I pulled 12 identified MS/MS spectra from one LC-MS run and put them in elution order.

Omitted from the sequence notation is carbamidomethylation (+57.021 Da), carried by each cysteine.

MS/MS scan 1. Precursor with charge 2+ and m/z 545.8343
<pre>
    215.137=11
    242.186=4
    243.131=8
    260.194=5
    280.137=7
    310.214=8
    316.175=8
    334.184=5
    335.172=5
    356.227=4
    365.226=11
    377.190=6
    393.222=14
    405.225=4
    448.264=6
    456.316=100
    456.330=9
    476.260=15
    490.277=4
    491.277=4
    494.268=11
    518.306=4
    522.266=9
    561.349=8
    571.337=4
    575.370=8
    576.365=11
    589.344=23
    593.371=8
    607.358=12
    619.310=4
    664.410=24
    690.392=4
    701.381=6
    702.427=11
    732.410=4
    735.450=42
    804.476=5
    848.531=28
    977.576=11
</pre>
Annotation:
y2 +IK	260.19
y4 +PV	456.32
y5 +H	593.37
y6 +A	664.41
y7 +A	735.45
y8 +L	848.53
y9 +E	977.58
b2 +LE	243.13
b7	732.41
y2-H2O	242.19
a2	215.14
int(AAH)	280.14
int(PVI)	310.21
int(HPV)	334.18
int(AAHP)	377.19
int(LAAH)	393.22
int(AHPV)	405.23
Proposed peptide: LELAAHPVIK (high, 99%)
Matched intensity: 61%

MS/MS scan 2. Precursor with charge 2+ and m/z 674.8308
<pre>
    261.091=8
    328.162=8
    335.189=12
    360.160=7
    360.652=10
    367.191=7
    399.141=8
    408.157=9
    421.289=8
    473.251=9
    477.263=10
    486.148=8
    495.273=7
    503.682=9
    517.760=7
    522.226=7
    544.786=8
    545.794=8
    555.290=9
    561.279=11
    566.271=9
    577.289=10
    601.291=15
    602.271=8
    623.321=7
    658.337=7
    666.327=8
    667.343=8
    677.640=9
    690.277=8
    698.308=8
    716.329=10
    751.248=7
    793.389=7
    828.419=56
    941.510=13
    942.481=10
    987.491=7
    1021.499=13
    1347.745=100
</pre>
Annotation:
y3 +STK	335.19
y5 +EH	601.29
y7 +LN	828.42
y8 +L	941.51
y9^2 +F	544.79
b2 +ME	261.09
b3 +F	408.16
y6-NH3	698.31
parent-NH3^2	666.33
Proposed peptide: MEFLLNEHSTK (high, 99%)
Matched intensity: 28%

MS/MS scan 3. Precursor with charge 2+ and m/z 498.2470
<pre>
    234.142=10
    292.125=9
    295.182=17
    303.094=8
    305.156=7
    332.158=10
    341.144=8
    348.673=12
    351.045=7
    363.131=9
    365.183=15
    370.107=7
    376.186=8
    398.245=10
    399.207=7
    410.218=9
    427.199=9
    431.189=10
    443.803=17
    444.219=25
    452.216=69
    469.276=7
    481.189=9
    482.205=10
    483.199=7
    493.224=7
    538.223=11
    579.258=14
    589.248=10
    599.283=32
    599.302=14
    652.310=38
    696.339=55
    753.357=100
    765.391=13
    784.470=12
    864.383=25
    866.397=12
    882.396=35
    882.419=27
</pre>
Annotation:
y2 +SK	234.14
y3 +M	365.18
y4 +S	452.22
y5 +F	599.28
y6 +P	696.34
y6^2	348.67
y7 +G	753.36
y8 +E	882.40
y8-H2O	864.38
int(PFS)	332.16
int(EGPF)	431.19
Proposed peptide: LEGPFSMSK (high, 99%)
Matched intensity: 52%

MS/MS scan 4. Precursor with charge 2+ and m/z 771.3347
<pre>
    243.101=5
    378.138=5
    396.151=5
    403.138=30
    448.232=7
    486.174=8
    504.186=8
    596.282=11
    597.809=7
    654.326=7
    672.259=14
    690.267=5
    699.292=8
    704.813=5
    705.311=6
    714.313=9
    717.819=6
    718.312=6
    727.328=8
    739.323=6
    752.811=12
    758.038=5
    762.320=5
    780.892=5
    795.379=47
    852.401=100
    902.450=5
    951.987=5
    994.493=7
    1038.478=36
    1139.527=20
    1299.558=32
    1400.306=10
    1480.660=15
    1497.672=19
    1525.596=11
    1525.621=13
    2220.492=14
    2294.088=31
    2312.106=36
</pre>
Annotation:
y3 +ICR	448.23
y6 +PSY	795.38
y7 +G	852.40
y8 +W	1038.48
y9 +T	1139.53
y10 +C	1299.56
y11^2 +Q	714.31
b3 +NQC	403.14
b4 +T	504.19
b5 +W	690.27
y11-H2O^2	705.31
b4-H2O	486.17
b5-H2O	672.26
Proposed peptide: NQCTWGPSYICR (high, 99%)
Matched intensity: 54%

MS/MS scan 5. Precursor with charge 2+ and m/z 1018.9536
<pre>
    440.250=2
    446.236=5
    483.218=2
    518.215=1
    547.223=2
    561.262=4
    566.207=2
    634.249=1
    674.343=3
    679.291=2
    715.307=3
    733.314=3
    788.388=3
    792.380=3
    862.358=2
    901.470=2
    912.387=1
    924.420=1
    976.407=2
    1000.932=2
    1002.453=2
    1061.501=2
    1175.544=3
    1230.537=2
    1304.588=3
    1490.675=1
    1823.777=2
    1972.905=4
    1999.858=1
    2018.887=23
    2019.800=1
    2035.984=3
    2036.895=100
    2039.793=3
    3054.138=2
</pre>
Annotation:
y4	446.24
y5 +D	561.26
y6 +L	674.34
y7 +N	788.39
y8 +L	901.47
y9 +C	1061.50
y10 +N	1175.54
y11 +E	1304.59
y13 +SV	1490.68
y16 +M(+15.99)GE	1823.78
y16^2	912.39
b6	547.22
b7 +S	634.25
b8 +V	733.31
b9 +E	862.36
b10 +N	976.41
b6-CH4SO	483.22
b8-H2O	715.31
parent	2036.90
Proposed peptide: GGVM(+15.99)GESVENCLNLDGVDR (high, 99%)
Matched intensity: 73%

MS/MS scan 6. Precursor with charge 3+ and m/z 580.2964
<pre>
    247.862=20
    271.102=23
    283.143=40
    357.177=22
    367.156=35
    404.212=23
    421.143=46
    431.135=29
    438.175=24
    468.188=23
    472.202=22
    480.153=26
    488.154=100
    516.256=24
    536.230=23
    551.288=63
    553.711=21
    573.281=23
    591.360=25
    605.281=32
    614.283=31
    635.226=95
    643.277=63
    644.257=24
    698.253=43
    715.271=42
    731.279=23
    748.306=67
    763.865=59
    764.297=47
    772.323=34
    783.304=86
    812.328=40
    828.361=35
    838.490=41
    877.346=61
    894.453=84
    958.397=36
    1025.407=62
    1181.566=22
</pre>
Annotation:
y7	894.45
y8^2 +H	516.26
y9^2 +N	573.28
y12^2 +FYA	763.87
Proposed peptide: VIFYANHDYNLEIK (fairly high, 90%)
Matched intensity: 12%

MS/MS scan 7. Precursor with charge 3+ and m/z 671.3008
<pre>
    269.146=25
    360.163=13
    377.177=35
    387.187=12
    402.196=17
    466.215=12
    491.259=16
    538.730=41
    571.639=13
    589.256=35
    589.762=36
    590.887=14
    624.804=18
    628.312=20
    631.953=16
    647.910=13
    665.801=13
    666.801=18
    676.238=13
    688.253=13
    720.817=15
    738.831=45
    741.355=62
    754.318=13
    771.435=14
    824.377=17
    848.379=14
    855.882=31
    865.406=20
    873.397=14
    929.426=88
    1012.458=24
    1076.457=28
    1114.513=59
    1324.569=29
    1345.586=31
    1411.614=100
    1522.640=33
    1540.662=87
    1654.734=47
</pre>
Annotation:
y3 +SDR	377.18
y6 +NHL	741.36
y8 +GM	929.43
y9 +M(+15.99)	1076.46
y9^2	538.73
y10^2 +T	589.26
y11 +F	1324.57
y12 +S	1411.61
y13 +E	1540.66
y15^2 +GL	855.88
b14	1522.64
y9-CH4SO	1012.46
int(GLES)	387.19
y10^2 13C	589.76
Proposed peptide: AETGLESFTM(+15.99)GMNHLSDR (high, 98%)
Matched intensity: 55%

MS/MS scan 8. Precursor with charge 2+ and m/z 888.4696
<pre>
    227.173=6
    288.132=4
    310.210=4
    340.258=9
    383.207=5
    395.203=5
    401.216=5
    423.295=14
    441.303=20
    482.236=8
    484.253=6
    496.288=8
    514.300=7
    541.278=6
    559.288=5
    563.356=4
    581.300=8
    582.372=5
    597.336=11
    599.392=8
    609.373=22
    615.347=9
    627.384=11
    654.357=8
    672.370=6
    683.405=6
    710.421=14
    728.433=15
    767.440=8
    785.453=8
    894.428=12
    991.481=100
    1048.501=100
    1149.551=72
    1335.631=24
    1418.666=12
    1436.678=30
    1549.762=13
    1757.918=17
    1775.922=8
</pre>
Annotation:
y3 +GYR	395.20
y4 +S	482.24
y5 +V	581.30
y8 +PSE	894.43
y9 +P	991.48
y10 +G	1048.50
y11 +T	1149.55
y12 +W	1335.63
y13 +T	1436.68
y14 +I	1549.76
b2 +II	227.17
b3 +I	340.26
b4 +T	441.30
b5 +W	627.38
b6 +T	728.43
b7 +G	785.45
y13-H2O	1418.67
b4-H2O	423.30
b5-H2O	609.37
b6-H2O	710.42
b7-H2O	767.44
a5	599.39
parent	1775.92
int(TW)	288.13
int(ITW-H2O)	383.21
int(ITW)	401.22
int(IITW)	514.30
Proposed peptide: IIITWTGPPSEVSGYR (high, 99%)
Matched intensity: 85%

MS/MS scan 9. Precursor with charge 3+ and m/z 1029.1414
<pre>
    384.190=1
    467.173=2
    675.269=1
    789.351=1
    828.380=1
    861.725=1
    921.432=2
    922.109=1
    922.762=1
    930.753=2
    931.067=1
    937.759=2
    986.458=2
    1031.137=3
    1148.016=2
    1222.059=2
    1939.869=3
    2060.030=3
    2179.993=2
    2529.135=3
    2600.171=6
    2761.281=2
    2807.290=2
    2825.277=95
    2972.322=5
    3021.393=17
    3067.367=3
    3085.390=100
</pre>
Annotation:
y3 +CCK	467.17
y5 +HA	675.27
y18	2179.99
y19^2 +D	1148.02
y21 +SF	2529.14
y22 +A	2600.17
y24 +PQ	2825.28
y25 +M(+15.99)	2972.32
y24-H2O	2807.29
b24-H2O	2761.28
parent	3085.39
int(PQAS)	384.19
Proposed peptide: IM(+15.99)PQASFDQLHM(+15.99)VSETVHDVLHACCK (fairly high, 90%)
Matched intensity: 83%

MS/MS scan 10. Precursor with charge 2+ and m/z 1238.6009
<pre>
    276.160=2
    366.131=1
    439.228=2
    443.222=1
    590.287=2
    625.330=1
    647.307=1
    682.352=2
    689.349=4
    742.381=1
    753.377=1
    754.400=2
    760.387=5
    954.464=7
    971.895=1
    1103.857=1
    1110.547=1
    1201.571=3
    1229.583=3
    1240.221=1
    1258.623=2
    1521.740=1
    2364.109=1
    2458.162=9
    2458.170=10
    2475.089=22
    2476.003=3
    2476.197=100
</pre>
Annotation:
y3 +YTR	439.23
y5 +SV	625.33
y6 +G	682.35
y7 +A	753.38
y9 +NS	954.46
y11 +GV	1110.55
b5	590.29
b6 +V	689.35
b7 +A	760.39
b7-H2O	742.38
b12-H2O	1201.57
parent-H2O^2	1229.58
parent	2476.20
Proposed peptide: LSM(+15.99)IEVATDGSVFGVNSAGSVYTR (fairly high, 90%)
Matched intensity: 70%

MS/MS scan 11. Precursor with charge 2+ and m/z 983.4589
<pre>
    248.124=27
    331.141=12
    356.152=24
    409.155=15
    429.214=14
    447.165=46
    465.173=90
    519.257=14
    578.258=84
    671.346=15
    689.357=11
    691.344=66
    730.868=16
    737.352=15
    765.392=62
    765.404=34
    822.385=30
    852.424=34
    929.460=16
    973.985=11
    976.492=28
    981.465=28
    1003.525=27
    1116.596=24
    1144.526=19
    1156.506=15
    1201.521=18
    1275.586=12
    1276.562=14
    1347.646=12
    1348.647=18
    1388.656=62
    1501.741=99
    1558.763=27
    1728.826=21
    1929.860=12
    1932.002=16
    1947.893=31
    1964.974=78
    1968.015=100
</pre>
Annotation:
y2 +TQ	248.12
y4 +GC	465.17
y5 +I	578.26
y6 +L	691.34
y7 +M	822.39
y10 +SEY	1201.52
b4	519.26
b6 +FV	765.39
b7 +S	852.42
b8 +E	981.47
b9 +Y	1144.53
b11 +ML	1388.66
b12 +I	1501.74
b13 +G	1558.76
y4-H2O	447.17
int(IGC)	331.14
Proposed peptide: KFQDFVSEYMLIGCTQ (high, 99%)
Matched intensity: 55%

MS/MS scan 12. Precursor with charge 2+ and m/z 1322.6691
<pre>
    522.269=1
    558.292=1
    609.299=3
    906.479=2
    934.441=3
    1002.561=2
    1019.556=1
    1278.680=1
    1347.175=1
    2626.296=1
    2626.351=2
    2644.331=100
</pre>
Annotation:
y5	558.29
y9	934.44
b4	522.27
b5 +S	609.30
b8 +PLS	906.48
b9 +I	1019.56
b12 +STA	1278.68
parent	2644.33
Proposed peptide: NIFFSPLSISTAFATLSM(+15.99)AAQGPTR (fairly high, 90%)
Matched intensity: 95%

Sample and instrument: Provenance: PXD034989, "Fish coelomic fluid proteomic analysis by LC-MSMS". Enzymatic digestion was performed using trypsin. Measurements were performed with timsTOF Pro as the instrument.